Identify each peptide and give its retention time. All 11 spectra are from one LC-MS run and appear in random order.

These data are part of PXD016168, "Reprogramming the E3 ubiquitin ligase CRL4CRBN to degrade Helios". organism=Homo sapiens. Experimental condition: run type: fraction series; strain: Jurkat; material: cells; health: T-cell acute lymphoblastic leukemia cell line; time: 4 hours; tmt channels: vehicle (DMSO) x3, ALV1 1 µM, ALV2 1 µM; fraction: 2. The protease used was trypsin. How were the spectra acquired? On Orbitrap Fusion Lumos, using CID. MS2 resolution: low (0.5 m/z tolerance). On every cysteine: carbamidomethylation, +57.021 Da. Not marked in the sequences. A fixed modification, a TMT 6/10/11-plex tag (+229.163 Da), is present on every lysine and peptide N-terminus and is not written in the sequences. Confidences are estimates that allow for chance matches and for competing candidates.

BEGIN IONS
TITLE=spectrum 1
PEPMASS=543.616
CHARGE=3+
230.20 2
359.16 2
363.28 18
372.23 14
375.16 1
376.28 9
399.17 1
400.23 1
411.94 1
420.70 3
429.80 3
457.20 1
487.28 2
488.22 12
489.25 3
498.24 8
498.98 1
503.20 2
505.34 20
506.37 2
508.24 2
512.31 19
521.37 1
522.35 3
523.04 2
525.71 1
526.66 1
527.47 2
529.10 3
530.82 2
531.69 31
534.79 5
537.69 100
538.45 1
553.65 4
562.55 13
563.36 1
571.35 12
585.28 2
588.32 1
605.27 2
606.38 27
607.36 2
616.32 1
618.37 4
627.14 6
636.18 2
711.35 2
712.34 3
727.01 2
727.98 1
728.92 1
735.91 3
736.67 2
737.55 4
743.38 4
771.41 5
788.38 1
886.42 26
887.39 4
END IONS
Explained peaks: 376.28 is y(1)+; 505.34 is y(2)+; 606.38 is y(3)+; 743.38 is y(4)+; 372.23 is y(4)++; 429.80 is y(5)++; 523.04 is y(6)++; 571.35 is y(7)++; 488.22 is b(2)+; 771.41 is b(4)+; 886.42 is b(5)+; 512.31 is b(6)++; 363.28 is y(4)-H2O++; 420.70 is y(5)-H2O++; 618.37 is b(8)-H2O++; 562.55 is y(7)-H2O++ or b(7)++; 537.69 is precursor-H2O+++; 489.25 is b(2)+ isotope; 506.37 is y(2)+ isotope; 607.36 is y(3)+ isotope; 887.39 is b(5)+ isotope
Sequences that fit:
  EEPWDHTEK (confident)
RT: 30.8 min

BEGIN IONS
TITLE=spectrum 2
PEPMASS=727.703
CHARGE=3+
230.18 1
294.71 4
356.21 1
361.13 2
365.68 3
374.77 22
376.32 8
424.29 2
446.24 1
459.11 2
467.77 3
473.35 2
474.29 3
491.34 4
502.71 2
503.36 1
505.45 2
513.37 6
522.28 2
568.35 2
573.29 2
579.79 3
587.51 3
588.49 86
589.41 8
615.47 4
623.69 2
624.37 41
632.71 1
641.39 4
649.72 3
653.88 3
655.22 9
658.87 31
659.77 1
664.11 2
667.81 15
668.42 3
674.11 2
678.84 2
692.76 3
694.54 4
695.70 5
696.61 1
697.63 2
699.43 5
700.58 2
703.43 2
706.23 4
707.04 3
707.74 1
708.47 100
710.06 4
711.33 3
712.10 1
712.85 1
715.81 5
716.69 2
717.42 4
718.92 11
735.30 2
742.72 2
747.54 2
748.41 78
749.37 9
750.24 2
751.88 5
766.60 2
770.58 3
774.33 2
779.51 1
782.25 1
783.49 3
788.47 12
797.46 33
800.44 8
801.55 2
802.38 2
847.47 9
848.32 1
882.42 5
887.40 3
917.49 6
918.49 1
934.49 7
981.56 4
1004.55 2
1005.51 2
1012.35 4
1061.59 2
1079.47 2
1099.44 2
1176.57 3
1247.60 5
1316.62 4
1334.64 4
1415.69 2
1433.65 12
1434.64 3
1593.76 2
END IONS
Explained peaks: 376.32 is y(1)+; 491.34 is y(2)+; 588.49 is y(3)+; 294.71 is y(3)++; 748.41 is y(4)+; 374.77 is y(4)++; 847.47 is y(5)+; 424.29 is y(5)++; 934.49 is y(6)+; 467.77 is y(6)++; 513.37 is b(3)+; 641.39 is b(4)+; 770.58 is b(5)+; 1061.59 is b(8)+; 1176.57 is b(9)+; 1247.60 is b(10)+; 624.37 is b(10)++; 1334.64 is b(11)+; 667.81 is b(11)++; 1433.65 is b(12)+; 717.42 is b(12)++; 1593.76 is b(13)+; 797.46 is b(13)++; 473.35 is y(2)-H2O+; 474.29 is y(2)-NH3+; 882.42 is y(14)-H2O++; 1316.62 is b(11)-H2O+; 658.87 is b(11)-H2O++; 708.47 is b(12)-H2O++; 788.47 is b(13)-H2O++; 749.37 is y(4)+ isotope; 848.32 is y(5)+ isotope; 1434.64 is b(12)+ isotope
Sequences that fit:
  GLIQEM(ox)SGDASVCPDK (confident)
RT: 65.6 min

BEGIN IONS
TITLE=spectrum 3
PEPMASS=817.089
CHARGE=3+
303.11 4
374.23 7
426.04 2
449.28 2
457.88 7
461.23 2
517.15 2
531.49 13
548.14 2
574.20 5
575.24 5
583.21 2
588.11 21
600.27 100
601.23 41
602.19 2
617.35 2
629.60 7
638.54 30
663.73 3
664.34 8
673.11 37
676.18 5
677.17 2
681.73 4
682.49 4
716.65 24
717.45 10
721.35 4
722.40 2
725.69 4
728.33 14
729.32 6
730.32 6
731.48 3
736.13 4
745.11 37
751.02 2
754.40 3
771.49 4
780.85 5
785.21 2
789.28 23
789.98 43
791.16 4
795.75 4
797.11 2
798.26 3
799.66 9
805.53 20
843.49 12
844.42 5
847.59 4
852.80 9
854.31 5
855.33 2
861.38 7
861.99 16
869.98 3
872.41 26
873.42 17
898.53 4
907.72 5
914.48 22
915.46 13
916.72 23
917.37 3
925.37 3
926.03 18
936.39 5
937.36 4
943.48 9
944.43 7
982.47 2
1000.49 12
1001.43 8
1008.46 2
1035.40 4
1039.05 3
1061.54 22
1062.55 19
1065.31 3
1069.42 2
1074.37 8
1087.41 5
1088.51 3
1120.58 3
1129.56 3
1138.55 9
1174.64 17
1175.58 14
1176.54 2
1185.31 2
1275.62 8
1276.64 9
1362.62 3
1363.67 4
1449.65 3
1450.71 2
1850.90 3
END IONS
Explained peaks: 303.11 is y(2)+; 374.23 is y(3)+; 600.27 is y(5)+; 728.33 is y(6)+; 872.41 is y(8)+; 943.48 is y(9)+; 1000.49 is y(10)+; 1087.41 is y(11)+; 638.54 is y(13)++; 617.35 is b(4)+; 730.32 is b(5)+; 843.49 is b(6)+; 914.48 is b(7)+; 1061.54 is b(8)+; 531.49 is b(8)++; 1174.64 is b(9)+; 789.28 is b(14)++; 861.38 is b(16)++; 1138.55 is b(21)++; 583.21 is y(5)-NH3+; 982.47 is y(10)-H2O+; 673.11 is b(11)-H2O++; 716.65 is b(12)-H2O++; 745.11 is b(13)-H2O++; 588.11 is y(12)++ or b(9)++; 916.72 is b(17)-H2O++ or y(18)++; 601.23 is y(5)+ isotope; 729.32 is y(6)+ isotope; 731.48 is b(5)+ isotope; 844.42 is b(6)+ isotope; 873.42 is y(8)+ isotope; 915.46 is b(7)+ isotope; 944.43 is y(9)+ isotope; 1001.43 is y(10)+ isotope; 1088.51 is y(11)+ isotope; 1175.58 is b(9)+ isotope
Sequences that fit:
  GNSELLAFLTSSGAGSQPEAQR (confident)
RT: 168.0 min

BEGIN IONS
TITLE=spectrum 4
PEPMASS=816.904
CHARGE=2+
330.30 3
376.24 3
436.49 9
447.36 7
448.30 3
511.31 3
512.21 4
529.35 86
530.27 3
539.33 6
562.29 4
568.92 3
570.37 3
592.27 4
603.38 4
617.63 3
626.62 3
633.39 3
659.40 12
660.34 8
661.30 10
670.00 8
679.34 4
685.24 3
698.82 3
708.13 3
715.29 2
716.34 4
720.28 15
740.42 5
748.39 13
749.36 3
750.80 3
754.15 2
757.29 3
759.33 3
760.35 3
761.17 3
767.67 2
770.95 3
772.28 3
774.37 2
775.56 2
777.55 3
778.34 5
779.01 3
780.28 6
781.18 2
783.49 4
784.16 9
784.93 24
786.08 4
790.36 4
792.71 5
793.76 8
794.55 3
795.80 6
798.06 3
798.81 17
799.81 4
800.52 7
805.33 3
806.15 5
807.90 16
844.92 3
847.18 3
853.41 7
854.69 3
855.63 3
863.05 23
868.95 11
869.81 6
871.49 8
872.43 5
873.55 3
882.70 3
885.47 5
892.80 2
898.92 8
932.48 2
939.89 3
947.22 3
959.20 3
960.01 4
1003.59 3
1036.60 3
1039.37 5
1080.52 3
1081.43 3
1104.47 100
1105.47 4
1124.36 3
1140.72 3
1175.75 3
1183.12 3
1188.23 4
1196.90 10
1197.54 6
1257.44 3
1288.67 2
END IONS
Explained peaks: 529.35 is y(5)+; 885.47 is y(9)+; 447.36 is b(2)+; 633.39 is b(3)+; 748.39 is b(4)+; 932.48 is b(6)+; 1104.47 is b(8)+; 511.31 is y(5)-H2O+; 720.28 is a(4)+; 807.90 is precursor-H2O++; 448.30 is b(2)+ isotope; 530.27 is y(5)+ isotope; 749.36 is b(4)+ isotope; 1105.47 is b(8)+ isotope
Sequences that fit:
  CGWDIAGDPGSIR (fairly confident)
RT: 87.7 min

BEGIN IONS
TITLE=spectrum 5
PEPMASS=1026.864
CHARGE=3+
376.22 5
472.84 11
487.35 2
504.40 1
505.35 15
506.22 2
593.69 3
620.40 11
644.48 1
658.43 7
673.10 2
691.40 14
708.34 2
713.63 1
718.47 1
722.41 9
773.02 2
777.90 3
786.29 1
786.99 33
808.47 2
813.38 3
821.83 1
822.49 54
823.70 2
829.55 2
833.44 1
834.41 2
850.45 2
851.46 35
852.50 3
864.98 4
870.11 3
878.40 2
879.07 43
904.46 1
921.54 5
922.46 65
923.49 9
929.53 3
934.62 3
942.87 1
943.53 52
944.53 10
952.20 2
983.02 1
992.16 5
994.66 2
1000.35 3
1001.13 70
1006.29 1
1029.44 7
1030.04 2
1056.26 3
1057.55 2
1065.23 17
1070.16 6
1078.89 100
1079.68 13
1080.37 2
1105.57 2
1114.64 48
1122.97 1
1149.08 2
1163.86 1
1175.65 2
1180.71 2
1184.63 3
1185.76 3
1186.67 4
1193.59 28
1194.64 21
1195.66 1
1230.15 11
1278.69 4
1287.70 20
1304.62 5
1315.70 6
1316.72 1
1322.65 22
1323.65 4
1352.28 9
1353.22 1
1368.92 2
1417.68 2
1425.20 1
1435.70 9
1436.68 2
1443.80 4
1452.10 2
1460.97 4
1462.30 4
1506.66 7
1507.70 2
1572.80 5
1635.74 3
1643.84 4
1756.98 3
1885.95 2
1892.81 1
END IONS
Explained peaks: 376.22 is y(1)+; 505.35 is y(2)+; 620.40 is y(3)+; 691.40 is y(4)+; 851.46 is y(5)+; 922.46 is y(6)+; 1193.59 is y(9)+; 1322.65 is y(10)+; 1435.70 is y(11)+; 1506.66 is y(12)+; 1635.74 is y(13)+; 829.55 is b(3)+; 472.84 is b(4)++; 1057.55 is b(5)+; 1186.67 is b(6)+; 1315.70 is b(7)+; 658.43 is b(7)++; 1443.80 is b(8)+; 722.41 is b(8)++; 1572.80 is b(9)+; 786.99 is b(9)++; 1643.84 is b(10)+; 822.49 is b(10)++; 1756.98 is b(11)+; 879.07 is b(11)++; 943.53 is b(12)++; 1001.13 is b(13)++; 1029.44 is b(14)++; 1078.89 is b(15)++; 1114.64 is b(16)++; 1230.15 is b(18)++; 1287.70 is b(19)++; 1352.28 is b(20)++; 487.35 is y(2)-H2O+; 1304.62 is y(10)-H2O+; 870.11 is b(11)-H2O++; 934.62 is b(12)-H2O++; 992.16 is b(13)-H2O++; 1070.16 is b(15)-H2O++; 1105.57 is b(16)-H2O++; 1278.69 is b(19)-H2O++; 506.22 is y(2)+ isotope; 852.50 is y(5)+ isotope; 923.49 is y(6)+ isotope; 1316.72 is b(7)+ isotope; 1323.65 is y(10)+ isotope; 1436.68 is y(11)+ isotope; 1507.70 is y(12)+ isotope
Sequences that fit:
  IKEDLEEQEALEDGVACADEK (confident)
RT: 126.4 min

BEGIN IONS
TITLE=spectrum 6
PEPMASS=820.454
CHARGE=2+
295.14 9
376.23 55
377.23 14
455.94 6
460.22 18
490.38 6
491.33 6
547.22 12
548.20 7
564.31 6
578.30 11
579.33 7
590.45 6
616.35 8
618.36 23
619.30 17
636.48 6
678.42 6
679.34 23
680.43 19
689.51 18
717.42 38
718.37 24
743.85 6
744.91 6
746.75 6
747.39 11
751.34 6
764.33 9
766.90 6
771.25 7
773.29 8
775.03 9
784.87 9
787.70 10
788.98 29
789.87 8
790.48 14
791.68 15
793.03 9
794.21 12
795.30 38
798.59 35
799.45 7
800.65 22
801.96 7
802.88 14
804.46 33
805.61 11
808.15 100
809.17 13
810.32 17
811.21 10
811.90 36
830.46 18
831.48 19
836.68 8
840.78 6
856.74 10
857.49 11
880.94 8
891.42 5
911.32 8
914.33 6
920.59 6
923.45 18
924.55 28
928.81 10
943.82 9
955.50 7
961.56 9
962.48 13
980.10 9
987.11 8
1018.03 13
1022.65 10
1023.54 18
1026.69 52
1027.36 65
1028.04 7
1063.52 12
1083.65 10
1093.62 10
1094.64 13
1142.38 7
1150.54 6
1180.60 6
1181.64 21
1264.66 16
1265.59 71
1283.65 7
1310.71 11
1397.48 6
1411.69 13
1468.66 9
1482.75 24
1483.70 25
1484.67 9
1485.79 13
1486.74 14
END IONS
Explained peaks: 376.23 is y(1)+; 578.30 is y(3)+; 679.34 is y(4)+; 810.32 is y(5)+; 923.45 is y(6)+; 1022.65 is y(7)+; 1093.62 is y(8)+; 1180.60 is y(9)+; 460.22 is b(2)+; 547.22 is b(3)+; 618.36 is b(4)+; 717.42 is b(5)+; 830.46 is b(6)+; 961.56 is b(7)+; 1264.66 is b(10)+; 590.45 is a(4)+; 811.90 is precursor-H2O++; 377.23 is y(1)+ isotope; 811.21 is y(5)+ isotope
Sequences that fit:
  TESAVLMTSDK (confident)
RT: 63.2 min

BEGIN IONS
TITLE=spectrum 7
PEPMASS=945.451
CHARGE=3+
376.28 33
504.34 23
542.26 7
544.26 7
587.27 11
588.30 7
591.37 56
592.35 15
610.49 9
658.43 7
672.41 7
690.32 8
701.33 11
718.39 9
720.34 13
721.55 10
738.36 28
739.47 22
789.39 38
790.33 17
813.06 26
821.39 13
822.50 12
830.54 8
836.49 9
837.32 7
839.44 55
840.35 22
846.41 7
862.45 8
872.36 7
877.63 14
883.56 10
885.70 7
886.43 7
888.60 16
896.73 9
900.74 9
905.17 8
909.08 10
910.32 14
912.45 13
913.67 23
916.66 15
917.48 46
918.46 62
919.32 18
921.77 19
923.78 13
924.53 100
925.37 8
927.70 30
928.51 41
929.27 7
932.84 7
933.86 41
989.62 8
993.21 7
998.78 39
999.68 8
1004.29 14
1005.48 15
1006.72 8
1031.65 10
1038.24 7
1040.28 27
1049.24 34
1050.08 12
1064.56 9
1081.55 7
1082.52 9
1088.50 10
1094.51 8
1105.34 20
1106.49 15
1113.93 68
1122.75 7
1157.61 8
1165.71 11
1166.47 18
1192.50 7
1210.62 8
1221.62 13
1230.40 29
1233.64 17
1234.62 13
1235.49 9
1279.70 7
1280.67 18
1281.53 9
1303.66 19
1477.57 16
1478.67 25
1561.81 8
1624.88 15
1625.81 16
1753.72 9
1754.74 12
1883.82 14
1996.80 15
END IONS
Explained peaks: 376.28 is y(1)+; 504.34 is y(2)+; 591.37 is y(3)+; 738.36 is y(4)+; 839.44 is y(5)+; 1081.55 is y(7)+; 1210.62 is y(8)+; 690.32 is b(3)+; 789.39 is b(4)+; 917.48 is b(5)+; 1233.64 is b(8)+; 1477.57 is b(10)+; 813.06 is b(11)++; 1753.72 is b(12)+; 877.63 is b(12)++; 998.78 is b(14)++; 1049.24 is b(15)++; 1122.75 is b(16)++; 1166.47 is b(17)++; 720.34 is y(4)-H2O+; 821.39 is y(5)-H2O+; 672.41 is b(3)-H2O+; 1088.50 is b(7)-NH3+; 932.84 is b(13)-H2O++; 989.62 is b(14)-H2O++; 1113.93 is b(16)-H2O++ or b(16)-NH3++; 592.35 is y(3)+ isotope; 790.33 is b(4)+ isotope; 840.35 is y(5)+ isotope; 1234.62 is b(8)+ isotope
Sequences that fit:
  WCNVQSTQDEFEELTM(ox)SQK (confident)
RT: 158.9 min

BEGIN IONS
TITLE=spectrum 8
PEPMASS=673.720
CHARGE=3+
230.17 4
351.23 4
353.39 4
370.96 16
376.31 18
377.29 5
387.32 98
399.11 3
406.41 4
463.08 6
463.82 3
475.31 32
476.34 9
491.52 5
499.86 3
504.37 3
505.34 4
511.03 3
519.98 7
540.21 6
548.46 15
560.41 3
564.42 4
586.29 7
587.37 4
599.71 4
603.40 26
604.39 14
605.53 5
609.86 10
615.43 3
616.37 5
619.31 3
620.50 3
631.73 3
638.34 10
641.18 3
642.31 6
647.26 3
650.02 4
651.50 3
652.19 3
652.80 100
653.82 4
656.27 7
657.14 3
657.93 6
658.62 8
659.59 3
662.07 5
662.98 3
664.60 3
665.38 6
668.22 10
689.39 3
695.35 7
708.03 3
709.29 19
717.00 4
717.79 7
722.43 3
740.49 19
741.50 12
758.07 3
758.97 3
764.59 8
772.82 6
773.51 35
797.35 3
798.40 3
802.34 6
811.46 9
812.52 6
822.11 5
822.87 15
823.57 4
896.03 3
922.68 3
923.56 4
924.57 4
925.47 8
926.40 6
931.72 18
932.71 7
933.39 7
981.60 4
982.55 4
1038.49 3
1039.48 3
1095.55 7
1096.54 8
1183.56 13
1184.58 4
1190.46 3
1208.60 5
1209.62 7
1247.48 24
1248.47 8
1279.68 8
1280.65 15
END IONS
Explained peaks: 376.31 is y(1)+; 475.31 is y(2)+; 603.40 is y(3)+; 740.49 is y(4)+; 370.96 is y(4)++; 811.46 is y(5)+; 981.60 is y(7)+; 540.21 is b(2)+; 797.35 is b(4)+; 925.47 is b(5)+; 1038.49 is b(6)+; 1095.55 is b(7)+; 1208.60 is b(8)+; 1279.68 is b(9)+; 709.29 is b(10)++; 822.87 is b(12)++; 722.43 is y(4)-H2O+; 548.46 is b(7)++ or y(12)+++; 476.34 is y(2)+ isotope; 741.50 is y(4)+ isotope; 812.52 is y(5)+ isotope; 926.40 is b(5)+ isotope
Sequences that fit:
  FYEQQLGLAHQVK (confident)
RT: 93.6 min

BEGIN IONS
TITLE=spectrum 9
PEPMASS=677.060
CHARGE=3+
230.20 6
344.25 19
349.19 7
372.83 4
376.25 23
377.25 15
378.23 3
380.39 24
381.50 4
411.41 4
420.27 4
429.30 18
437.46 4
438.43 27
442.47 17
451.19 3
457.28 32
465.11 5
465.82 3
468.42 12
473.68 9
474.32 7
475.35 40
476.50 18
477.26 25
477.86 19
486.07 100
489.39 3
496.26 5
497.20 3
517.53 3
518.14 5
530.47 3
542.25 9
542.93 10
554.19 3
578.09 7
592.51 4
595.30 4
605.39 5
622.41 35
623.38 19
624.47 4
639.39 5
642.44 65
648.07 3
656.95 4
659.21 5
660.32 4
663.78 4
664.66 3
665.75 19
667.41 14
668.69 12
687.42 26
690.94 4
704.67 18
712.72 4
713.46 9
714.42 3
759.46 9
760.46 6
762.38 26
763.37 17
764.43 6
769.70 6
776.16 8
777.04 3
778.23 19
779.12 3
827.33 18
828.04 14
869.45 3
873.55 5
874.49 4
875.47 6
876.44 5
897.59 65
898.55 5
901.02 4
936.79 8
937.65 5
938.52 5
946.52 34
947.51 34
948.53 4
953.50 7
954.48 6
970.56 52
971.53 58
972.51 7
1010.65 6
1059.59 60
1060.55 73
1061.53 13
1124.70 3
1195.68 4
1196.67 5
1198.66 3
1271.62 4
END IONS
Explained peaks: 376.25 is y(1)+; 475.35 is y(2)+; 622.41 is y(3)+; 759.46 is y(4)+; 380.39 is y(4)++; 873.55 is y(5)+; 970.56 is y(6)+; 486.07 is y(6)++; 542.25 is y(7)++; 474.32 is b(2)+; 762.38 is b(5)+; 875.47 is b(6)+; 438.43 is b(6)++; 946.52 is b(7)+; 473.68 is b(7)++; 1059.59 is b(8)+; 704.67 is b(11)++; 457.28 is y(2)-H2O+; 605.39 is y(3)-NH3+; 953.50 is y(6)-NH3+; 349.19 is a(1)+; 778.23 is b(12)++ or y(12)++; 827.33 is b(13)++ or y(13)++; 623.38 is y(3)+ isotope
Sequences that fit:
  FPSSNLAIPNHFVK (confident)
RT: 137.9 min

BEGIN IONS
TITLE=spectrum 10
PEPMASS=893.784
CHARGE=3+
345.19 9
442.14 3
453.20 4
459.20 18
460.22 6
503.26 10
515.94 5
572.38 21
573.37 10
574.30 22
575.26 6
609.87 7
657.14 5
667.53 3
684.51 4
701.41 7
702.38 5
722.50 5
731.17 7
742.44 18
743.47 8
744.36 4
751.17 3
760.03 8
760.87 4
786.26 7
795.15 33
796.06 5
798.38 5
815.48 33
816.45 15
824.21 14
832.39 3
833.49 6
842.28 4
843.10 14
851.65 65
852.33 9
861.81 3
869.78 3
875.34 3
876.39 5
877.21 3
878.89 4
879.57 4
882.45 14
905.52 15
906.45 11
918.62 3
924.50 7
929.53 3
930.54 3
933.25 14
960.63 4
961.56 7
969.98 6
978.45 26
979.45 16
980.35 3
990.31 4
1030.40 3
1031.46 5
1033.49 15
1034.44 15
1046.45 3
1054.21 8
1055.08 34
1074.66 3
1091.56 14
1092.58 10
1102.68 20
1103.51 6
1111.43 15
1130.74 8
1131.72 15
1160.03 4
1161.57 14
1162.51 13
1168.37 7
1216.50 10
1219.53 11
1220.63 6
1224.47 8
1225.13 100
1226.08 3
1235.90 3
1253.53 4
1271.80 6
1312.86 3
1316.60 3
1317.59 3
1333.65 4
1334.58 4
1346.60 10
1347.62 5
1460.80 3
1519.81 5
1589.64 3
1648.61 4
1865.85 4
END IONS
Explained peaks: 345.19 is y(3)+; 459.20 is y(4)+; 572.38 is y(5)+; 701.41 is y(6)+; 815.48 is y(7)+; 978.45 is y(8)+; 1091.56 is y(9)+; 1219.53 is y(10)+; 1333.65 is y(11)+; 667.53 is y(11)++; 760.03 is y(13)++; 824.21 is y(14)++; 503.26 is b(3)+; 574.30 is b(4)+; 742.44 is b(6)+; 905.52 is b(7)+; 1033.49 is b(8)+; 1161.57 is b(9)+; 1346.60 is b(11)+; 1460.80 is b(12)+; 795.15 is b(13)++; 851.65 is b(14)++; 933.25 is b(15)++; 1111.43 is b(18)++; 1224.47 is b(20)++; 798.38 is y(7)-NH3+; 460.22 is y(4)+ isotope; 573.37 is y(5)+ isotope; 575.26 is b(4)+ isotope; 743.47 is b(6)+ isotope; 816.45 is y(7)+ isotope; 906.45 is b(7)+ isotope; 979.45 is y(8)+ isotope; 1092.58 is y(9)+ isotope; 1220.63 is y(10)+ isotope; 1334.58 is y(11)+ isotope; 1347.62 is b(11)+ isotope
Sequences that fit:
  SADAPAYQQGQNQLYNELNLGR (confident)
RT: 118.7 min

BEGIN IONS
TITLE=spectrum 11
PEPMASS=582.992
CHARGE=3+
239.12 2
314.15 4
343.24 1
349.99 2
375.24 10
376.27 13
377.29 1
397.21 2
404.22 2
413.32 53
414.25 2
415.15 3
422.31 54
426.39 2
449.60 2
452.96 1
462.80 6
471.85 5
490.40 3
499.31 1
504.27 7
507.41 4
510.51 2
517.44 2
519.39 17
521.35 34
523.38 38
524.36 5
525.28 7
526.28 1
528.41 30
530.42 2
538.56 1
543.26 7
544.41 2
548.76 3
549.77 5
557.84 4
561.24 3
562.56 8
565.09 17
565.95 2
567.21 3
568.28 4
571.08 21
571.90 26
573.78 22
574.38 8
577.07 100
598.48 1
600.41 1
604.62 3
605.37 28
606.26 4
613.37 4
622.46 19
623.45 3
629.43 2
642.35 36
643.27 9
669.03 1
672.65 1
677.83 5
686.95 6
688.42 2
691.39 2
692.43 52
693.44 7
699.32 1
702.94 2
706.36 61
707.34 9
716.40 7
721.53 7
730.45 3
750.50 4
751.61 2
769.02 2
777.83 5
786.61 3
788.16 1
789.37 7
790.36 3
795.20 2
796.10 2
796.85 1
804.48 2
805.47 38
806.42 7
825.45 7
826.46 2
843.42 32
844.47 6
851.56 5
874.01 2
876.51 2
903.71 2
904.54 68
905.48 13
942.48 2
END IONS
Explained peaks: 375.24 is y(3)+; 504.27 is y(4)+; 605.37 is y(5)+; 706.36 is y(6)+; 843.42 is y(7)+; 422.31 is y(7)++; 942.48 is y(8)+; 471.85 is y(8)++; 528.41 is y(9)++; 702.94 is y(12)++; 490.40 is b(2)+; 692.43 is b(4)+; 805.47 is b(5)+; 904.54 is b(6)+; 521.35 is b(7)++; 571.90 is b(8)++; 622.46 is b(9)++; 686.95 is b(10)++; 730.45 is b(11)++; 519.39 is y(9)-H2O++; 577.07 is precursor-H2O+++; 606.26 is y(5)+ isotope; 693.44 is b(4)+ isotope; 707.34 is y(6)+ isotope; 806.42 is b(5)+ isotope; 844.47 is y(7)+ isotope; 905.48 is b(6)+ isotope
Sequences that fit:
  LFSDLVHTTESLR (confident)
RT: 156.7 min